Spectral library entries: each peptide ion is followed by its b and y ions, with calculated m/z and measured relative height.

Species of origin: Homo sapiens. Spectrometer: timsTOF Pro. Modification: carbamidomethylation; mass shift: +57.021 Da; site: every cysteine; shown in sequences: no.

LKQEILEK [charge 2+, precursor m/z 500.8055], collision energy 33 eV
276.1554 100 y2
370.2449 46 b3
389.2395 84 y3
502.3235 60 y4
612.3715 71 b5
631.3661 11 y5
725.4556 88 b6
759.4247 79 y6
887.5197 62 y7

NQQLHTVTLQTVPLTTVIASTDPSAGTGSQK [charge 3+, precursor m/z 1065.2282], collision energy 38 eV
362.2034 65 y3
577.2940 52 y6
648.3311 82 y7
682.3701 72 b12^2
787.4385 100 b14^2
821.4265 82 b7
832.4159 34 y9
915.9758 82 y19^2
922.4741 33 b8
938.0204 96 b17^2
947.4429 38 y10
965.5100 69 y20^2
994.5624 53 b18^2
1030.0809 66 b19^2
1048.4906 59 y11
1080.0631 63 y22^2
1135.5226 91 y12
1136.6052 33 y23^2
1181.6343 74 b22^2
1206.5597 51 y13
1363.7328 31 b12

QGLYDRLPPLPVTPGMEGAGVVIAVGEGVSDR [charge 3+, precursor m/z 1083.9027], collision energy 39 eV
472.2534 86 b8^2
577.3218 91 b10^2
662.3104 38 y6
719.3318 42 y7
725.9062 51 b13^2
818.4003 62 y8
846.4468 51 b7
889.4374 47 y9
900.4515 21 y19^2
997.0142 61 b19^2
1002.5214 77 y10
1025.5249 62 b20^2
1049.0359 77 y22^2
1075.0592 47 b21^2
1101.5898 85 y11
1124.5934 100 b22^2
1181.1354 72 b23^2
1202.6306 43 y25^2
1216.6539 49 b24^2

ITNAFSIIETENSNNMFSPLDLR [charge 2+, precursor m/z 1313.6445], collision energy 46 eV
288.2030 91 y2
547.2875 60 b5
613.3668 48 y5
700.3988 76 y6
847.4672 100 y7
1333.6635 67 b12

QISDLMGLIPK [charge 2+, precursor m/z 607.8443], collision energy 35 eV
244.1656 100 y2
357.2496 79 y3
444.2089 30 b4
527.3552 35 y5
658.3956 44 y6
745.3549 35 b7
771.4797 25 y7
886.5067 25 y8
973.5387 19 y9

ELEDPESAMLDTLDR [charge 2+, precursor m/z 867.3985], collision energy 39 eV
243.1339 33 b2
290.1459 61 y2
372.1765 49 b3
487.2035 47 b4
504.2776 53 y4
619.3046 39 y5
713.2988 41 b6
732.3887 100 y6
800.3309 78 b7
863.4291 62 y7
871.3680 42 b8
934.4662 46 y8
1002.4084 12 b9
1021.4983 53 y9
1150.5409 43 y10
1247.5936 21 y11
1362.6206 23 y12
1491.6632 24 y13
1559.6781 5 b14

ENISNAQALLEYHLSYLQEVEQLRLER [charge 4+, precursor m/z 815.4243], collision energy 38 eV
244.0928 64 b2
357.1768 100 b3
586.3251 68 y9^2
888.4861 59 y14^2
941.4687 58 b9
957.0156 68 y15^2
1103.0686 38 y17^2
1159.6106 77 y18^2
1216.1526 94 y19^2
1251.6711 70 y20^2

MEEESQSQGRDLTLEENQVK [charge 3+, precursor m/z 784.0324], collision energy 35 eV
261.0904 89 b2
390.1329 51 b3
519.1755 29 b4
581.7433 64 b10^2
606.2076 37 b5
617.3253 29 y5
639.2568 56 b11^2
701.3702 57 y12^2
734.2662 60 b6
746.3226 47 b13^2
746.3679 19 y6
808.9156 54 y14^2
821.2982 43 b7
859.4520 22 y7
916.4609 100 y16^2
960.4996 38 y8
980.9822 29 y17^2
1045.5034 35 y18^2
1110.0248 50 y19^2

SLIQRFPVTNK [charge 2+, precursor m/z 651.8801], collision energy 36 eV
261.1557 100 y2
558.3246 62 y5
598.3671 62 b5
705.3930 63 y6
745.4355 34 b6
861.4941 18 y7
941.5567 59 b8
1042.6044 44 b9
1102.6367 55 y9

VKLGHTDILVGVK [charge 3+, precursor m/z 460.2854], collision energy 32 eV
228.1707 52 b2
303.2027 47 y3
402.2711 65 y4
491.2900 77 y9^2
515.3552 38 y5
519.8007 73 y10^2
576.3428 53 y11^2
628.4392 30 y6
743.4662 100 y7
751.4097 7 b7
844.5139 16 y8
864.4938 65 b8
1038.5942 14 y10
1151.6783 65 y11

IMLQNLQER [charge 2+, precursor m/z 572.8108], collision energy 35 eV
358.2159 51 b3
432.2201 40 y3
486.2745 41 b4
545.3042 43 y4
600.3174 51 b5
659.3471 50 y5
787.4057 65 y6
900.4897 100 y7
1031.5303 46 y8

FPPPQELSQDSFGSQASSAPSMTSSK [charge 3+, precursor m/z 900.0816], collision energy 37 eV
369.1786 100 y7^2
422.2245 43 y4
591.2770 79 y12^2
736.8380 52 y15^2
737.3498 84 y7
780.3539 55 y16^2
808.3869 40 y8
809.4192 44 b7
895.4189 34 y9
896.4512 6 b8
982.4510 35 y10
1024.5098 26 b9
1053.4882 23 y11
1226.5688 44 b11
1227.5581 30 y24^2
1430.6587 42 b13